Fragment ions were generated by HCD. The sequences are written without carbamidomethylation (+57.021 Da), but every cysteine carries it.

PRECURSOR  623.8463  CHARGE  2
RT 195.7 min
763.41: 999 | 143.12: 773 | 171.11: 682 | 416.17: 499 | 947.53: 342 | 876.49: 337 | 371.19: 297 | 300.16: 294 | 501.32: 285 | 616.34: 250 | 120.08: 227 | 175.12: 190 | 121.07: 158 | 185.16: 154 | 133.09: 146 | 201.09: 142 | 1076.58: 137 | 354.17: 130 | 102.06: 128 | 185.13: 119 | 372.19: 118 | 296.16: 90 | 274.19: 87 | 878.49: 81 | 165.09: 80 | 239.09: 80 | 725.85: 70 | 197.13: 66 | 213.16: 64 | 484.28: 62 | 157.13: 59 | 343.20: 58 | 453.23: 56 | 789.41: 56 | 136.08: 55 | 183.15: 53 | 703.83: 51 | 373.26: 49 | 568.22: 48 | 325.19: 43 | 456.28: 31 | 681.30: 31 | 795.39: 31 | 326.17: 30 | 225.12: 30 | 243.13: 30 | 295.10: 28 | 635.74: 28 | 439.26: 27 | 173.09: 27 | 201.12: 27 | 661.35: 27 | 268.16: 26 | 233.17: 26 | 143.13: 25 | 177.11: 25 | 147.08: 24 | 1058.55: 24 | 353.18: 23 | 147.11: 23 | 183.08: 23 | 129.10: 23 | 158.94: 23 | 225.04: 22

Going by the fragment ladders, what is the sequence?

The precursor sits at m/z 623.8463 with charge 2+, so the neutral mass is 1245.678 Da.

Reading the y ions from the C-terminus, with water plus a proton (19.018) as the start:
y1 175.12: +156.10 = R
y2 274.19: +99.07 = V
y3 373.26: +99.07 = V
y4 501.32: +128.06 = Q
y5 616.34: +115.02 = D
y6 763.41: +147.07 = F
y7 876.49: +113.08 = L/I
y8 947.53: +71.04 = A
y9 1076.58: +129.05 = E
Last y ion to MH+: 170.11 = possibly A + V, or G + L/I

The b-ion series, read from the N-terminus, with a start of 1.007 (one proton):
b2 171.11: +170.10 = possibly A + V, or G + L/I
b3 300.16: +129.05 = E
b4 371.19: +71.03 = A
b5 484.28: +113.09 = L/I

Putting the steps together: [gap 170.10]EALFDQVVR. This is not a full sequence. Read L as L or I.

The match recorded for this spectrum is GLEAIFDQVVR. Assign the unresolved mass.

The gap of 170.10 is GL, calculated 170.106.
Its calculated mass is 1245.672 Da, and the precursor gives 1245.678.

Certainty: almost certain
Fragment annotation: y1 = 175.12; y2 = 274.19; y3 = 373.26; y4 = 501.32; y5 = 616.34; y6 = 763.41; y7 = 876.49; y8 = 947.53; y9 = 1076.58; b2 = 171.11; b3 = 300.16; b4 = 371.19; b5 = 484.28; b4-H2O = 353.18; a2 = 143.12; a4 = 343.20; a5 = 456.28; internal-AI-CO = 157.13; internal-EA-CO = 173.09; internal-EA-H2O = 183.08; internal-AI = 185.13; internal-EA = 201.09; internal-LE-H2O = 225.12; internal-LE = 243.13; immonium E = 102.06; immonium F = 120.08